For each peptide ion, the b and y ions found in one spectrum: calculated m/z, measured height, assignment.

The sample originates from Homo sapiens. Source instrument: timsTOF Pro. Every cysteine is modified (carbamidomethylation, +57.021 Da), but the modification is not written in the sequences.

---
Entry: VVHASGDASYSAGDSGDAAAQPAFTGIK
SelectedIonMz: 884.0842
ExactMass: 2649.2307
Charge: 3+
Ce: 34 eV
masses: [336.203,407.240,418.266,494.230,537.746,537.801,565.334,573.265,623.825,636.372,667.341,702.805,733.424,737.358,788.829,824.348,824.390,859.866,861.483,895.385,913.931,932.520,959.414,987.453,1003.557,1043.459,1074.485,1074.594,1116.993,1145.522]
heights: [38.9,55.0,45.6,67.8,66.7,80.6,53.3,51.7,80.6,37.2,28.3,45.0,100.0,70.6,54.4,73.9,32.8,67.2,33.9,37.8,38.3,25.0,43.3,36.7,39.5,50.0,5.6,48.3,56.7,27.2]
annotation: ["b3+","b4+","y4+","b10++","b11++","y11++","y5+","b12++","y13++","y6+","y14++","b15++","y7+","b8+","b17++","b18++","b9+","b19++","y8+","b20++","y19++","y9+","b21++","b10+","y10+","b23++","b11+","y11+","b24++","b12+"]

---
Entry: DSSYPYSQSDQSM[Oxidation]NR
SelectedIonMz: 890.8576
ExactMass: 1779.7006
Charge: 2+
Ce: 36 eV
masses: [436.197,453.162,651.288,981.405,1328.554]
heights: [15.9,100.0,38.9,34.5,28.3]
annotation: ["y3+","b4+","y5+","y8+","y11+"]

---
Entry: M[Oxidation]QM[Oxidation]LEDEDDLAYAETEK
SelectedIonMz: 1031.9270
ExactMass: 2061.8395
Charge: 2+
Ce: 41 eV
masses: [276.101,276.155,377.203,423.137,506.246,536.221,577.283,665.263,740.346,780.290,811.383,909.333,1252.471,1283.564]
heights: [100.0,41.1,38.1,42.0,82.7,30.3,31.2,30.3,35.1,32.9,22.9,12.1,19.0,15.6]
annotation: ["b2+","y2+","y3+","b3+","y4+","b4+","y5+","b5+","y6+","b6+","y7+","b7+","b10+","y11+"]

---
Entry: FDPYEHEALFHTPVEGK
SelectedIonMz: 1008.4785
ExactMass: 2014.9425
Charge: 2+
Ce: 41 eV
masses: [529.298,630.346,767.405,914.473,989.400,1227.637]
heights: [75.3,74.0,89.1,52.1,100.0,94.5]
annotation: ["y5+","y6+","y7+","y8+","b8+","y11+"]

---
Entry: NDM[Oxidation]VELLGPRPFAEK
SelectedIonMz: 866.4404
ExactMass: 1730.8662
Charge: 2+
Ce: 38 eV
masses: [377.113,605.224,718.308,844.468,901.489,1014.573,1127.657]
heights: [100.0,61.8,47.2,61.8,31.5,71.9,76.4]
annotation: ["b3+","b5+","b6+","y7+","y8+","y9+","y10+"]

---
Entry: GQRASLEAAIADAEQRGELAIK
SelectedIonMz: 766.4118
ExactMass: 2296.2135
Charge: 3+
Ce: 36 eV
masses: [342.188,407.214,444.318,557.814,613.342,650.846,742.384,778.426,813.421,884.458,927.459,978.523,984.001,997.543,1019.519,1076.061,1183.607]
heights: [28.9,22.4,54.2,41.8,100.0,59.2,52.2,67.7,42.8,60.2,41.3,53.2,46.3,51.8,43.8,41.3,25.4]
annotation: ["b3+","b8++","y4+","y10++","b6+","y12++","b7+","y15++","b8+","b9+","b18++","y19++","b19++","b10+","b20++","b21++","b12+"]

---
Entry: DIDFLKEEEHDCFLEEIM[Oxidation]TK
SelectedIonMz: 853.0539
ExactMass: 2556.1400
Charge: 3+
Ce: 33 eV
masses: [344.145,395.196,491.214,508.280,604.298,637.323,651.291,686.307,719.821,766.322,766.365,839.856,861.435,1026.518,1165.022]
heights: [61.5,91.1,77.1,76.3,43.0,50.4,64.5,66.7,8.1,57.0,83.0,100.0,72.6,56.3,40.7]
annotation: ["b3+","y3+","b4+","y4+","b5+","y5+","y10++","b11++","y11++","b12++","y6+","b13++","b7+","y8+","y18++"]

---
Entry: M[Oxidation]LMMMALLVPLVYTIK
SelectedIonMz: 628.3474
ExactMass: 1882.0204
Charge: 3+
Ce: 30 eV
masses: [725.285,736.460,833.513,932.582,951.453]
heights: [98.0,35.3,100.0,17.7,96.1]
annotation: ["b6+","y6+","y7+","y8+","b8+"]

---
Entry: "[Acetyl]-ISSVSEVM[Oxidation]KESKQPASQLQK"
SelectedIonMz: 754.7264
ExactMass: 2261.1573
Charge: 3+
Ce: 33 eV
masses: [330.166,516.266,516.314,618.295,645.309,744.377,746.372,759.901,771.436,809.435,873.933,917.472,967.007,1243.664]
heights: [20.5,18.6,15.0,27.1,82.2,14.5,27.1,100.0,27.6,90.7,15.6,24.6,29.2,26.0]
annotation: ["b3+","b5+","y4+","b11++","b6+","b7+","b13++","y13++","y7+","y14++","b16++","y16++","y17++","y11+"]

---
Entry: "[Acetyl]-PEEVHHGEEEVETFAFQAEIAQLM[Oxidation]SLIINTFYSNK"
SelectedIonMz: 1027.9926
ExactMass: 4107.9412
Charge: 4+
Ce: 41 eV
masses: [261.156,348.188,497.224,511.251,550.293,606.835,650.351,658.320,722.305,759.367,772.829,846.363,873.410,881.881,936.500,986.494,1036.540,1099.578,1100.570,1212.662,1275.575,1299.694,1449.150,1505.692]
heights: [57.6,82.7,25.7,69.6,49.7,53.4,44.0,64.9,37.2,73.8,69.1,35.1,100.0,57.1,20.9,67.0,42.9,100.0,55.0,46.6,20.4,50.8,52.9,63.9]
annotation: ["y2+","y3+","b4+","y4+","y9++","y10++","y11++","y5+","b12++","y6+","b13++","b14++","y7+","b15++","y16++","y8+","y18++","y9+","y19++","y10+","b22++","y11+","b25++","b26++"]

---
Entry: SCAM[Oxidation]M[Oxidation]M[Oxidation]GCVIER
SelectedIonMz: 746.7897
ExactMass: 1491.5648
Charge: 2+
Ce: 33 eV
masses: [417.246,466.142,516.314,733.366,880.402,1245.509]
heights: [76.1,54.9,100.0,70.4,38.7,7.0]
annotation: ["y3+","b4+","y4+","y6+","y7+","y10+"]

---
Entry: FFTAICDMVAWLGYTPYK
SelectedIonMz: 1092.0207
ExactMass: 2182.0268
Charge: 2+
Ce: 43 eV
masses: [295.144,310.176,396.192,407.229,467.229,508.277,580.313,671.340,728.361,740.344,855.371,986.411,1027.525,1085.479,1098.562,1156.517,1197.630,1455.680,1603.728]
heights: [36.6,45.1,49.3,95.1,64.1,100.0,32.4,76.1,23.9,56.3,18.3,54.9,35.2,40.1,19.7,41.6,66.9,28.2,58.4]
annotation: ["b2+","y2+","b3+","y3+","b4+","y4+","b5+","y5+","y6+","b6+","b7+","b8+","y8+","b9+","y9+","b10+","y10+","b12+","y13+"]